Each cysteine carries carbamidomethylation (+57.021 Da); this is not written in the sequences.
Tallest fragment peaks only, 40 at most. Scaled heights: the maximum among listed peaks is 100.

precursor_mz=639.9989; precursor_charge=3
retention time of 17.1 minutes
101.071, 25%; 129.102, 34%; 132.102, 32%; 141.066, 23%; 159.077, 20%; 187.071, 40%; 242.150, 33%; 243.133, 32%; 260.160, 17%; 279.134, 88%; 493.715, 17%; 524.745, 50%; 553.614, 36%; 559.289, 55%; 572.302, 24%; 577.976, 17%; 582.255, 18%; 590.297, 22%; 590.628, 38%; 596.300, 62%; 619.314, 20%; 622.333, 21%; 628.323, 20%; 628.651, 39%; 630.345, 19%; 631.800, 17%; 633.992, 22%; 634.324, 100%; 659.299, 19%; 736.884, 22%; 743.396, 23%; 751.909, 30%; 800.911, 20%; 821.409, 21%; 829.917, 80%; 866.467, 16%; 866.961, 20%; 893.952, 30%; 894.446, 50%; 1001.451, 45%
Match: ADTQKDKEQKRMAQQL (fairly high, 90%)
Error: +0.6 ppm; Backbone bonds with an ion: 6 of 15; From protein: CUGBP Elav-like family member 1 (CELF1, Q92879); Protein positions: 186-201; Species: Homo sapiens; Observed mass: 1916.975 Da; Stretches of unproven order: A1-D2, T3-Q4, K5-D6, K7-R11, M12-Q14
Peak labels:
mz,ion
101.071,immonium Q
132.102,y1
159.077,a2
187.071,b2
242.150,y2-18
243.133,y2-17
260.160,y2
577.976,y14^3
590.297,y5
630.345,y10^2
633.992,prec-18^3
634.324,prec-17^3
659.299,b6
743.396,y12-17^2
751.909,y12^2
821.409,b14-17^2
829.917,b14^2
866.467,y14^2
866.961,y14^2 13C
893.952,b15^2
894.446,b15^2 13C

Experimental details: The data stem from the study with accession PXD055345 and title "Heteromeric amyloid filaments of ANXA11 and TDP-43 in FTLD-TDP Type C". Species of origin: Homo sapiens. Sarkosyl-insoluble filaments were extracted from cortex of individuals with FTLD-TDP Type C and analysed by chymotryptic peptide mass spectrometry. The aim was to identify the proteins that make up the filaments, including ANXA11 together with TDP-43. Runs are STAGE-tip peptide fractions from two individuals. Sample details: material: prefrontal cortex, sarkosyl-insoluble filament extract; clinical group: FTLD-TDP type C; extract: sarkosyl-insoluble, chymotrypsin digest; fraction: 1. enzyme=chymotrypsin. Measured on Q Exactive Plus (HCD).